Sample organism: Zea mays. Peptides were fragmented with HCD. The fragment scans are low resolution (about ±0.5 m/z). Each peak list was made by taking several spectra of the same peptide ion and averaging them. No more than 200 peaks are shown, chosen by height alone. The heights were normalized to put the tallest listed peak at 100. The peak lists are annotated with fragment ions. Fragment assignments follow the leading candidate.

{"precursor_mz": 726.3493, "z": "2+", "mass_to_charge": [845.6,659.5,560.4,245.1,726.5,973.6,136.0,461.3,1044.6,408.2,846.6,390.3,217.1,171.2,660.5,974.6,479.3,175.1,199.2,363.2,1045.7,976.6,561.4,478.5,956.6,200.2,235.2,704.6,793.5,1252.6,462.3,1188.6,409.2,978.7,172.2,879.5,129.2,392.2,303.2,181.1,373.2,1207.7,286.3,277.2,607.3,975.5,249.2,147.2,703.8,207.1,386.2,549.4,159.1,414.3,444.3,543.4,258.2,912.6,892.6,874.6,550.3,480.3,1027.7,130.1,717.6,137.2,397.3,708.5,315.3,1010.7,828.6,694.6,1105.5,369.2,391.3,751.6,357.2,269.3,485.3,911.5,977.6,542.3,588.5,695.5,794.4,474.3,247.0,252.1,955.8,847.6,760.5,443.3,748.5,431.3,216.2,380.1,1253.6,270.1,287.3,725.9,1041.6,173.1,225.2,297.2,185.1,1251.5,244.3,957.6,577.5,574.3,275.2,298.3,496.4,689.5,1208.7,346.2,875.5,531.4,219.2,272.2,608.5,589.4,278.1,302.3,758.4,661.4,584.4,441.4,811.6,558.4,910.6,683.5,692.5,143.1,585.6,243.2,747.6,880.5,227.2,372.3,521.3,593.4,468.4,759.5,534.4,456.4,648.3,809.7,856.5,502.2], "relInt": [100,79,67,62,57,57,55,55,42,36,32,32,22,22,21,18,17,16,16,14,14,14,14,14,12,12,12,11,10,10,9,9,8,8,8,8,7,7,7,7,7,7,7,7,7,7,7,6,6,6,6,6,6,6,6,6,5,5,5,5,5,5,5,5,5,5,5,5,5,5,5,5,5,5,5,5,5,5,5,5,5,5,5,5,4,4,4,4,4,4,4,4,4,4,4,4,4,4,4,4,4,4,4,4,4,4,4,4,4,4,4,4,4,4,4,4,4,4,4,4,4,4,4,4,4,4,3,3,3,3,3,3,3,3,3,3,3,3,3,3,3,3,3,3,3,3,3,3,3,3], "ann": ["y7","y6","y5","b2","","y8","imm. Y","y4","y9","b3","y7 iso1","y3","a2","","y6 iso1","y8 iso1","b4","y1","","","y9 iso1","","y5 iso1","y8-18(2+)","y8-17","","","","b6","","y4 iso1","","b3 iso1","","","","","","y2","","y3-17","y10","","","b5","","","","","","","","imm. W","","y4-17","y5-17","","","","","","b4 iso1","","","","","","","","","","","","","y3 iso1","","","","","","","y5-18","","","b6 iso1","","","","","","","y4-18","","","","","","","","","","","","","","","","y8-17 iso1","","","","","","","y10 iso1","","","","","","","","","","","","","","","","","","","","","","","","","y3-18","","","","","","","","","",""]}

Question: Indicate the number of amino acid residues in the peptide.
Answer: Its length is 12 residues.

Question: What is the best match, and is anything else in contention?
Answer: DEYAQWVVASQR (very high, 99%)